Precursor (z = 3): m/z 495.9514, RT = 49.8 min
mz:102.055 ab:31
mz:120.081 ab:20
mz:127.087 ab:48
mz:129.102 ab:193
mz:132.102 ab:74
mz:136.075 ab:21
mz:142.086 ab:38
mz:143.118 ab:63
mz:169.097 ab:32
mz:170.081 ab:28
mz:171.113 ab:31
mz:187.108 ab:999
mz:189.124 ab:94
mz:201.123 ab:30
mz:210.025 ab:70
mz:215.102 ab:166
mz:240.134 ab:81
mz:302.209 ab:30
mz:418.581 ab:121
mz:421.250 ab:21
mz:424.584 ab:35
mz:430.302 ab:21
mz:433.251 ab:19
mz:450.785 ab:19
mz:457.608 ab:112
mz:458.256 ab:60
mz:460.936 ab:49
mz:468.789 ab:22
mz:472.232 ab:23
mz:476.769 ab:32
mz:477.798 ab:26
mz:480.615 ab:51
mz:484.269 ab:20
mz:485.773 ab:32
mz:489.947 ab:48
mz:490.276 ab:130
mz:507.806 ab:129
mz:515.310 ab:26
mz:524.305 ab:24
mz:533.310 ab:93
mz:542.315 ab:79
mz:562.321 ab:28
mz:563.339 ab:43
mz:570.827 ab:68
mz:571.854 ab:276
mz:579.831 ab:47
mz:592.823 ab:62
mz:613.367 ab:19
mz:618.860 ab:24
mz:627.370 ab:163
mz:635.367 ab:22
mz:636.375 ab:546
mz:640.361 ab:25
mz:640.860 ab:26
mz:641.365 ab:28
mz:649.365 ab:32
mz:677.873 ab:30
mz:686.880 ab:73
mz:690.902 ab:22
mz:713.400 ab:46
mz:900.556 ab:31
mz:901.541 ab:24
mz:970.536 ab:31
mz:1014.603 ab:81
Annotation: 102.055: E immonium | 132.102: y1 | 171.113: y2-18 | 187.108: a2 | 189.124: y2 | 215.102: b2 | 302.209: y3 | 424.584: y11^3 | 430.302: y4 | 450.785: y8^2 | 457.608: y12^3 | 489.947: precursor-18^3 | 490.276: precursor-17^3 | 507.806: y9^2 | 563.339: y10-17^2 | 571.854: y10^2 | 592.823: b10^2 | 627.370: y11-18^2 | 636.375: y11^2 | 640.361: b11-18^2 | 640.860: b11-18^2 13C | 641.365: b11-18^2 13C2 | 649.365: b11^2 | 677.873: b12^2 | 900.556: y8 | 1014.603: y9
Proposed peptides:
1. DVEKNNSRIKLGL, tentative, 50%
2. DVEKNNSRIKLGI, tentative, 50%
Precursor neutral mass: 1484.832 Da

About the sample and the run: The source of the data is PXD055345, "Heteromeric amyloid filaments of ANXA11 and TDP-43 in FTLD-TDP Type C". The sample is from Homo sapiens. Sarkosyl-insoluble filaments were extracted from cortex of individuals with FTLD-TDP Type C and analysed by chymotryptic peptide mass spectrometry. The aim was to identify the proteins that make up the filaments, including ANXA11 together with TDP-43. Runs are STAGE-tip peptide fractions from two individuals. Experimental condition: material: prefrontal cortex, sarkosyl-insoluble filament extract; clinical group: FTLD-TDP type C; extract: sarkosyl-insoluble, chymotrypsin digest; fraction: 3. Proteins were proteolysed with chymotrypsin. Spectra were recorded on Q Exactive Plus using HCD fragmentation.